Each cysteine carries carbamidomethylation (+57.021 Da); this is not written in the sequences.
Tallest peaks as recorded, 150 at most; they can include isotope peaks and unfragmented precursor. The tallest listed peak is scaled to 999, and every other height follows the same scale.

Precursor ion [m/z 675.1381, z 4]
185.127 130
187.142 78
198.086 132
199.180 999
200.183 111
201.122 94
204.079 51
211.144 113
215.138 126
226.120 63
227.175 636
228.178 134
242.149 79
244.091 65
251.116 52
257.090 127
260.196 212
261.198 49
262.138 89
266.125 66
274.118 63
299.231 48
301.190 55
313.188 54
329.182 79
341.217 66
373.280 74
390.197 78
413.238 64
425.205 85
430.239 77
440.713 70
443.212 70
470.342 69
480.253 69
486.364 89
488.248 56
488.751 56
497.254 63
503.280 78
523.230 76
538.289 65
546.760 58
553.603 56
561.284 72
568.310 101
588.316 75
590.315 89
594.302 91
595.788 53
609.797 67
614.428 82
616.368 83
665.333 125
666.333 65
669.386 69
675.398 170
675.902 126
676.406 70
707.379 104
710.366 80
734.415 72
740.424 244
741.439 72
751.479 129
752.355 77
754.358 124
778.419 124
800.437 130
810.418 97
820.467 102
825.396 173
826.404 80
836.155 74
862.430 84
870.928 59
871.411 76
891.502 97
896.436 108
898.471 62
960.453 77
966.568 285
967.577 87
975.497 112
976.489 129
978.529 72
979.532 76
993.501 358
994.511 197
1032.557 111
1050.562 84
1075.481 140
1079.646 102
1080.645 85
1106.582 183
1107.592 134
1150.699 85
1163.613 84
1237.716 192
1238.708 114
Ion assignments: 187.142 -> y3 2+ | 199.180 -> a2 | 200.183 -> a2 isotope | 227.175 -> b2 | 228.178 -> b2 isotope | 260.196 -> y2 | 261.198 -> y2 isotope | 266.125 -> internal-GAH | 313.188 -> internal-ALQ | 329.182 -> internal-LQS | 373.280 -> y3 | 486.364 -> y4 | 614.428 -> y5 | 751.479 -> y6 | 891.502 -> b9 | 966.568 -> y8 | 967.577 -> y8 isotope | 1079.646 -> y9 | 1080.645 -> y9 isotope | 1106.582 -> b22 2+ | 1150.699 -> y10 | 1237.716 -> y11
Putative IDs: {"ILITGAHGQLGSALQSALSQHQLILK": "90%"}
Mods: none; Elemental formula: C120H205N35O35; Mass error: -3.9 ppm; Share of listed intensity explained: 35%; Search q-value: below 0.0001; Neutral mass: 2696.523 Da; Residues whose order the peaks leave open: I3-Q9, L10-Q15, S19-Q20, L25-K26
Looks chimeric with: AGKDIALALDCAASELYDK, charge 3, m/z 675.34; its peaks: 262.138 -> y2 | 425.205 -> y3 | 538.289 -> y4 | 669.386 -> b7 | 740.424 -> b8 | 754.358 -> y6 | 825.396 -> y7 | 896.436 -> y8

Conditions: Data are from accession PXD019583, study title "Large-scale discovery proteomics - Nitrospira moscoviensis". Material from Nitrospira moscoviensis was analysed. Sample conditions: run type: fraction series; strain: M-1; genome: NZ_CP011801.1; material: cells; medium: NOB mineral salts medium with nitrite; setting: membrane bioreactor, steady state; extract: soluble protein fraction, high pH reversed-phase fractionated; fraction: high pH fraction 8. Digestion of the proteins employed trypsin. The mass spectrometer was Q Exactive.